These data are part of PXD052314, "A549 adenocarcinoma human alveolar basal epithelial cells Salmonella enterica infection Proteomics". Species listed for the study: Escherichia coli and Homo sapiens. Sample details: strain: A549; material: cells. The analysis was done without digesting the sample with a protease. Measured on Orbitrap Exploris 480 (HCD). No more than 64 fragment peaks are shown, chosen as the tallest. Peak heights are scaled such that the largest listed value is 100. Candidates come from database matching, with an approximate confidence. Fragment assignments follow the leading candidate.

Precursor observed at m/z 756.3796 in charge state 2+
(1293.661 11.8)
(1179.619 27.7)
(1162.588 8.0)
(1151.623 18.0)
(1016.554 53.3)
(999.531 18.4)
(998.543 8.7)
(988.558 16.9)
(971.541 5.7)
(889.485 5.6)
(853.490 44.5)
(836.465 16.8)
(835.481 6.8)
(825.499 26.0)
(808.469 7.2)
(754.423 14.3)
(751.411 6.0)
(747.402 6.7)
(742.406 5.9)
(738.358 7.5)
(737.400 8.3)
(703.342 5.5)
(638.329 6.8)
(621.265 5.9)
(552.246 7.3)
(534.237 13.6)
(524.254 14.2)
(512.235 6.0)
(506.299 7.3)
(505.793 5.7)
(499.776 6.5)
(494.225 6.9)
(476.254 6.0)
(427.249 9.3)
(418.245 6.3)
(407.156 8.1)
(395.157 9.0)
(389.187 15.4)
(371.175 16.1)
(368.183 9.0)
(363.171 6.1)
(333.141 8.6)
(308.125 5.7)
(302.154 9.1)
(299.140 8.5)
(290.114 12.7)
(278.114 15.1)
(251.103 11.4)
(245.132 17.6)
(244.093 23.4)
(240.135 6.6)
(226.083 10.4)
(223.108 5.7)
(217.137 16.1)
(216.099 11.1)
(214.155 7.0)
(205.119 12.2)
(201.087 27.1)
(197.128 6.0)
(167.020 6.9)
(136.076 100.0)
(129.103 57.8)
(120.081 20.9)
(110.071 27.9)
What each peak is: 136.076: Y immonium; 201.087: y2-H2O; 214.155: a2; 216.099: int. NE-CO; 226.083: int. NE-H2O; 244.093: int. NE; 278.114: int. YN; 333.141: y3; 407.156: int. YNE; 418.245: b7-H2O(2+); 427.249: b7(2+); 499.776: b8-H2O(2+); 638.329: b10-H2O(2+); 703.342: b11-NH3(2+); 737.400: b6-NH3; 754.423: b6; 825.499: a7; 835.481: b7-H2O; 836.465: b7-NH3; 853.490: b7; 988.558: a8; 998.543: b8-H2O; 999.531: b8-NH3; 1016.554: b8; 1151.623: a9; 1162.588: b9-NH3; 1179.619: b9; 1293.661: b10
Interpretation: QLERINVYYNEA
Estimated confidence: 90%
Close rivals: none found
Monoisotopic mass: 1510.7416 Da; Error: +2.0 ppm; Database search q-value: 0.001; Precursor neutral mass: 1510.745 Da; Order not fixed by the main ion series: Q1-N6, E11-A12